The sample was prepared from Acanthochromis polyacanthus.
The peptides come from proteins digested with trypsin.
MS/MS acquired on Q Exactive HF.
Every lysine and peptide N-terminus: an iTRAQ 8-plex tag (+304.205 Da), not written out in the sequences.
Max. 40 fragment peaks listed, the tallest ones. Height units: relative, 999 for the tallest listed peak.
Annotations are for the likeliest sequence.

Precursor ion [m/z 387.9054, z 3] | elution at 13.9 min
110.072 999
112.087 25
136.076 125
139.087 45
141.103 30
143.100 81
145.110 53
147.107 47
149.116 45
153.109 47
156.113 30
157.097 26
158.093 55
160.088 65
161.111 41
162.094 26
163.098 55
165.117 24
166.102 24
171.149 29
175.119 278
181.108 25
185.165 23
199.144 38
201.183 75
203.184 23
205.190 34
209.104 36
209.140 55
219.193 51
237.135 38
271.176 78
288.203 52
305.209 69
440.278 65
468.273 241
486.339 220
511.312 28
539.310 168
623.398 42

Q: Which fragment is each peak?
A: 175.119: y1 +R | 288.203: y2 +L | 486.339: y4 +VV | 623.398: y5 +H | 468.273: b1 +Y | 539.310: b2 +A | 158.093: y1-17 | 271.176: y2-17 | 440.278: a1 | 511.312: a2 | 171.149: int VV-28 | 181.108: int AH-28 | 199.144: int VV | 209.104: int AH | 209.140: int HV-28 | 237.135: int HV | 110.072: imm. H | 112.087: imm. R-17 | 136.076: imm. Y | 305.209: whole tag

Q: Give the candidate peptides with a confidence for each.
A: {"YAHVVLR": "99%"}

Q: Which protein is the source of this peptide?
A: Small ribosomal subunit protein uS13 (A0A3Q1EF65), residues 40 to 46.

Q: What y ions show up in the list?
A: y1, y2, y4 and y5.

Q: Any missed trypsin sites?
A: No site was missed.

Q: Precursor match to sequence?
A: A theoretical m/z of 387.9064 puts the error at -2.5 ppm.